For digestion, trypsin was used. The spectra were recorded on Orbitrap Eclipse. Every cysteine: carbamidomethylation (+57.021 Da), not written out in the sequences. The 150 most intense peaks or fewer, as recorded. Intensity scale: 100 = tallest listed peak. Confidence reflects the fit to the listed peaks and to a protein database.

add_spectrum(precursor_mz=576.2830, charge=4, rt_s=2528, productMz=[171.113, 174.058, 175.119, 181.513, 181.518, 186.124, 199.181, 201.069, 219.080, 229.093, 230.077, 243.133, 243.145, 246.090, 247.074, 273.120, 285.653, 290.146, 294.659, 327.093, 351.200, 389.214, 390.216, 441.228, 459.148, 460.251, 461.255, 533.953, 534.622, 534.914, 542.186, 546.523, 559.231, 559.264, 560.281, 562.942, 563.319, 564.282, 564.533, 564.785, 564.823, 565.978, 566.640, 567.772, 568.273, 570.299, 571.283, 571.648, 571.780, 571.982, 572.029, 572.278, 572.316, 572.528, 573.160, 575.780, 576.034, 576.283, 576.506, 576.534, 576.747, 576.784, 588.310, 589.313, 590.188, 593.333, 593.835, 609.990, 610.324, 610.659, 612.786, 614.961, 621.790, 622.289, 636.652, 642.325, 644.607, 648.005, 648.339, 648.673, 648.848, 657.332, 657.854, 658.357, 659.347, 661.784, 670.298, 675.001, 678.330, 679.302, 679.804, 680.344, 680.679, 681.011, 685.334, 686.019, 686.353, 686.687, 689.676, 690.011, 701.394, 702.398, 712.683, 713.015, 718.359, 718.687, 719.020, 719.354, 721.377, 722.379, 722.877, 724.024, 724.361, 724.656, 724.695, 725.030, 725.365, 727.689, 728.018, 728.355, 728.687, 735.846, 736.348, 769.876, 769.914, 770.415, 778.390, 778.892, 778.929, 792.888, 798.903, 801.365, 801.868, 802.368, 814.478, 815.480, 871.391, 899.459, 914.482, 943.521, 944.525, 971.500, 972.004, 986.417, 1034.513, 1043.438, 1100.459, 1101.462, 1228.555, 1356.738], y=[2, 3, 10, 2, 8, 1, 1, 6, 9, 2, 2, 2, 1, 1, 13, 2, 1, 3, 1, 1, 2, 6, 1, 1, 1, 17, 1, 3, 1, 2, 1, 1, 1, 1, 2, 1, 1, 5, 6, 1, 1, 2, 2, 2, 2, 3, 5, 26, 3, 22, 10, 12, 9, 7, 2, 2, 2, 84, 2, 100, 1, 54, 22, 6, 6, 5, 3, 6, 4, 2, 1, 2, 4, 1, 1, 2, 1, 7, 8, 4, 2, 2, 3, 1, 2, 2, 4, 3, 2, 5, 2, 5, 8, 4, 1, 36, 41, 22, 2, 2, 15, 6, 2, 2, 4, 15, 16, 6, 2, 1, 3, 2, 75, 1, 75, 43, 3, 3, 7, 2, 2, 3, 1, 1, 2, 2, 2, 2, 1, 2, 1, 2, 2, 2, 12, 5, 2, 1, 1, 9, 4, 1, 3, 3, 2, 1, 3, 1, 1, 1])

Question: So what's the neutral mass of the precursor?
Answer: First m/z − 1.00728, then × 4: 2301.103 Da.

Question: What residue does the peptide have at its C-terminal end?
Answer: That is arginine (R).

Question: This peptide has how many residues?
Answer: 20 amino acid residues.

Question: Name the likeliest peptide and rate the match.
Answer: MDNNDLREEGGKELLQAVDR (0.99)

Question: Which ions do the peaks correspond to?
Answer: {"175.119": "y1", "290.146": "y2", "389.214": "y3", "460.251": "y4", "588.310": "y5", "294.659": "y5^2", "701.394": "y6", "351.200": "y6^2", "814.478": "y7", "943.521": "y8", "564.823": "y10^2", "593.333": "y11^2", "657.854": "y12^2", "533.953": "y14^3", "571.648": "y15^3", "914.482": "y16^2", "609.990": "y16^3", "971.500": "y17^2", "648.005": "y17^3", "686.019": "y18^3", "724.361": "y19^3", "247.074": "b2", "590.188": "b5", "559.231": "b9^2", "801.365": "b14^2", "572.278": "b15^3", "614.961": "b16^3", "273.120": "y2-NH3", "570.299": "y5-H2O", "571.283": "y5-NH3", "285.653": "y5-H2O^2", "573.160": "b5-NH3", "219.080": "a2", "572.029": "precursor-NH3^4", "576.283": "precursor^4", "171.113": "internal AV", "186.124": "internal GK", "229.093": "internal NN", "230.077": "internal DN", "243.133": "internal EL", "243.145": "internal GGK", "459.148": "internal DNND", "390.216": "y3 isotope", "461.255": "y4 isotope", "571.982": "y15^3 isotope", "572.316": "y15^3 2nd isotope", "576.534": "precursor^4 isotope", "576.784": "precursor^4 2nd isotope", "589.313": "y5 isotope", "593.835": "y11^2 isotope", "610.324": "y16^3 isotope", "610.659": "y16^3 2nd isotope", "648.339": "y17^3 isotope", "648.673": "y17^3 2nd isotope", "658.357": "y12^2 isotope", "686.353": "y18^3 isotope", "686.687": "y18^3 2nd isotope", "702.398": "y6 isotope", "724.695": "y19^3 isotope", "725.030": "y19^3 2nd isotope", "725.365": "y19^3 3rd isotope", "801.868": "b14^2 isotope", "802.368": "b14^2 2nd isotope", "815.480": "y7 isotope", "944.525": "y8 isotope", "972.004": "y17^2 isotope"}

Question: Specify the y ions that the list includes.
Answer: y1, y2, y3, y4, y5, y6, y7, y8, y10, y11, y12, y14, y15, y16, y17, y18 and y19.

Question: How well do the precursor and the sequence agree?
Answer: Against the calculated m/z of 576.2828, the error is +0.4 ppm.

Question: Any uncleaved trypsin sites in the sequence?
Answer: Number missed: 2, directly after R7 and K12.

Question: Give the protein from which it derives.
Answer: Uncharacterized protein (CHLRE_10g438500v5, A8IIT0), residues 280 to 299.